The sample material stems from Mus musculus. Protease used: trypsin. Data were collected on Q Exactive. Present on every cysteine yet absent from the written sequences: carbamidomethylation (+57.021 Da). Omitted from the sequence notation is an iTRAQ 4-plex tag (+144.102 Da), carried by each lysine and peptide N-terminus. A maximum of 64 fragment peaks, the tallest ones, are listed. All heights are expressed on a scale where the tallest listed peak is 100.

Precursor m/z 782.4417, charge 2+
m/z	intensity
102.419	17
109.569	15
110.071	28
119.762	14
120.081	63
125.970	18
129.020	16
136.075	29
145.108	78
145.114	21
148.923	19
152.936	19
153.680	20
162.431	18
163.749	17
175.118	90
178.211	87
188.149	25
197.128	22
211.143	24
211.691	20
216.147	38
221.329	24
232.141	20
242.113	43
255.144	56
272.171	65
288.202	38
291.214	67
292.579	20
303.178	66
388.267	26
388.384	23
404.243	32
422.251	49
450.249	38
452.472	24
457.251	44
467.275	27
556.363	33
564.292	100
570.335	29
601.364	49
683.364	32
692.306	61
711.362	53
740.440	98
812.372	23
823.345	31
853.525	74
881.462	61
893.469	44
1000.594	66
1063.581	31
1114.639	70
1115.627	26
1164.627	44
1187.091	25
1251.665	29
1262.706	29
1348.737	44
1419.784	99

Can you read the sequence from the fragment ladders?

The precursor at m/z 782.4417 with charge 2+ has a neutral mass of 1562.869 Da.

Take water plus a proton (19.018) as the start and read the y series from the C-terminus:
y1 175.118: +156.100 = R
y2 272.171: +97.053 = P
y4 457.251: +185.080 = possibly A + N, or G + Q
y5 570.335: +113.084 = L/I
y7 740.440: +170.105 = possibly A + V, or G + L/I
y8 853.525: +113.085 = L/I
y9 1000.594: +147.069 = F
y10 1114.639: +114.045 = N
y12 1348.737: +234.098 = possibly A + Y, or F + S, or H + P
Gap between the last y ion and the whole peptide (MH+): 215.14 = A with the terminal +144.10

Take a proton (1.007) as the start and read the b series from the N-terminus:
b1 216.147: +215.140 = A with the terminal +144.10
b2 303.178: +87.031 = S
b3 450.249: +147.071 = F
b4 564.292: +114.043 = N
b5 711.362: +147.070 = F
b7 881.462: +170.100 = possibly A + V, or G + L/I

Given the precursor mass, the b ion at 881.462 and the y ion at 740.440 break bonds that are 57.02 apart: G
Given the precursor mass, the b ion at 881.462 and the y ion at 570.335 break bonds that are 113.09 apart: L/I

Together the steps give ASFNFLGLL<185.080>PR, with each open stretch written as its mass. Any L could be I.

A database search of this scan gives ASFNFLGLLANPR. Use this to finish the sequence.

Gap 185.080 -> AN (185.080)
The whole peptide comes to 1562.869 Da, against 1562.869 measured.

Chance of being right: 99%
Fragment assignments:
120.08  F immonium
145.11  tag ion
175.12  y1
188.15  a1
216.15  b1
255.14  y2-NH3
272.17  y2
303.18  b2
422.25  a3
450.25  b3
457.25  y4
564.29  b4
570.34  y5
683.36  a5
711.36  b5
740.44  y7
853.53  y8
881.46  b7
1000.59  y9
1114.64  y10
1348.74  y12